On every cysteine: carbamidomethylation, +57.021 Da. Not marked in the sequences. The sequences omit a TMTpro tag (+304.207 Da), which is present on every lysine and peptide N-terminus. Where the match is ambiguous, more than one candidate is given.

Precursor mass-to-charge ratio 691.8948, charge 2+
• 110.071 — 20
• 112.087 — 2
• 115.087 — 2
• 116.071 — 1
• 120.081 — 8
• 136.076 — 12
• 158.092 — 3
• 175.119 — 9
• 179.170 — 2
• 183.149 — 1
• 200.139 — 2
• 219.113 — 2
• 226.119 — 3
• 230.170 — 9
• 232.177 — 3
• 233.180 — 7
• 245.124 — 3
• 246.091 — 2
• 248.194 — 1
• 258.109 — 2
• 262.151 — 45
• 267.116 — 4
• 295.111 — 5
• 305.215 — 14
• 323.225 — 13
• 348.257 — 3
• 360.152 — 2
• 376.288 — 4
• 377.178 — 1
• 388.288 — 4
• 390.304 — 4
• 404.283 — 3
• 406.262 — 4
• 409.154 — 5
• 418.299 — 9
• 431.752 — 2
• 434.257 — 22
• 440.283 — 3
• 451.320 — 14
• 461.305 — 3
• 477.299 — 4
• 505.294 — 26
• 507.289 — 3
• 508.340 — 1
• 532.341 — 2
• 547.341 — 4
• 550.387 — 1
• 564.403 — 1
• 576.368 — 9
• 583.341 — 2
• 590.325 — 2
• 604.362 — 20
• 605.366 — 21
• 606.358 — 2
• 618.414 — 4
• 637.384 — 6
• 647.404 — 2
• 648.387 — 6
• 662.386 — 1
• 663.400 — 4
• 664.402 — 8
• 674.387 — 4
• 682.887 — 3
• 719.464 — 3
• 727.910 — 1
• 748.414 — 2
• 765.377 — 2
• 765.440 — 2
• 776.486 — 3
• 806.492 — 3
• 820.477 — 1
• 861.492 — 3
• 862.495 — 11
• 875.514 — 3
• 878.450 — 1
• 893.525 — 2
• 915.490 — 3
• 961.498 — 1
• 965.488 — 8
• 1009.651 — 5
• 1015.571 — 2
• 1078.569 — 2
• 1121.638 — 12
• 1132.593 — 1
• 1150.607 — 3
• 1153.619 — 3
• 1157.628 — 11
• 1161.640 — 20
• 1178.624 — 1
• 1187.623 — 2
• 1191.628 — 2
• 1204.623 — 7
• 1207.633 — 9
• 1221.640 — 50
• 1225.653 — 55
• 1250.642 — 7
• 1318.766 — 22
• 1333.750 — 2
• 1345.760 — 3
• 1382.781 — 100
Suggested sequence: LSLTSSLN(deam)SR
Probability: 0.99
PTMs: deamidation on N8 | Monoisotopic mass: 1381.7737 Da | Mass error: +0.9 ppm | Bonds covered: 9 of 9 | Neutral mass: 1381.775 Da | Order not fixed by the main ion series: none
Interpreted peaks: 112.087 is R-NH3 immonium | 158.092 is y1-NH3 | 175.119 is y1 | 245.124 is y2-NH3 | 262.151 is y2 | 305.215 is cleaved tag | 360.152 is y3-NH3 | 377.178 is y3 | 390.304 is a1 | 418.299 is b1 | 618.414 is b3 | 682.887 is prec-H2O²⁺ | 719.464 is b4 | 765.377 is y7 | 806.492 is b5 | 875.514 is b6-H2O | 878.450 is y8 | 893.525 is b6 | 965.488 is y9 | 1121.638 is b8 | 1382.781 is prec

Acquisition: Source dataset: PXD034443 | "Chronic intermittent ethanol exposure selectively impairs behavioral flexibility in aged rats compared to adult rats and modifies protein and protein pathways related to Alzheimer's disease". Material from Rattus norvegicus was analysed. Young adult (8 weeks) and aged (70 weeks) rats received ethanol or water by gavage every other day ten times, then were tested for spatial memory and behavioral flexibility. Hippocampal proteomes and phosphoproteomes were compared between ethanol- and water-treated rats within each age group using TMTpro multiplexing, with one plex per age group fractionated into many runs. The sample: material: hippocampus; time: aged (70 weeks old at start); tmt mix: ethanol gavage and water gavage rats; fraction: 8. The peptides result from digestion with trypsin. Source instrument: Q Exactive HF.